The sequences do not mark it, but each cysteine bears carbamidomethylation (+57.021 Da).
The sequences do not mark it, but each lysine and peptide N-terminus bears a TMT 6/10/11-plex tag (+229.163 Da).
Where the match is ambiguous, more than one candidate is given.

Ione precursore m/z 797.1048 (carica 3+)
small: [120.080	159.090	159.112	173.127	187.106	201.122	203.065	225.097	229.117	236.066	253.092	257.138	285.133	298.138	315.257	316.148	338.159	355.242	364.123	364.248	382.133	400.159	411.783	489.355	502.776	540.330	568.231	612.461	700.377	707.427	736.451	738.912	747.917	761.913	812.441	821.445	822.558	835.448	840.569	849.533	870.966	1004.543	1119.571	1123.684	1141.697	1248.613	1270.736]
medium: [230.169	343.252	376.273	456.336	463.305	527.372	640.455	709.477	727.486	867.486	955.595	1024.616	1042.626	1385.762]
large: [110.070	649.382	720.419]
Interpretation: LIALSIDSVEDHFAWSK, probability 0.99
Formula: C105[13C]8H175N23[15N]2O31 | Monoisotopic mass: 2388.3095 Da | Matched intensity: 93% | Bonds covered: 16 of 16 | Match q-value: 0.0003
What each peak is:
- imm H, 110.070
- imm F, 120.080
- imm W, 159.090
- internal SV-28, 159.112
- internal LS-28, 173.127
- internal SV, 187.106
- internal LS, 201.122
- internal DS, 203.065
- internal DH-28, 225.097
- internal ID, 229.117
- cleaved tag, 230.169
- internal DH, 253.092
- internal HF-28, 257.138
- internal HF, 285.133
- internal SID-18, 298.138
- a1, 315.257
- internal SID, 316.148
- b1, 343.252
- internal EDH-18, 364.123
- y1, 376.273
- internal EDH, 382.133
- internal DHF, 400.159
- b2, 456.336
- y2, 463.305
- y6(2+), 502.776
- b3, 527.372
- a4, 612.461
- b4, 640.455
- y3, 649.382
- b5-18, 709.477
- y4, 720.419
- b5, 727.486
- b12(2+), 761.913
- b6-18, 822.558
- b13(2+), 835.448
- b6, 840.569
- y5, 867.486
- b14(2+), 870.966
- b7, 955.595
- y6, 1004.543
- b8-18, 1024.616
- b8, 1042.626
- y7, 1119.571
- b9-18, 1123.684
- b9, 1141.697
- y8, 1248.613
- b10, 1270.736
- b11, 1385.762

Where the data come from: Protein cleavage by trypsin. Peptides were fragmented with HCD.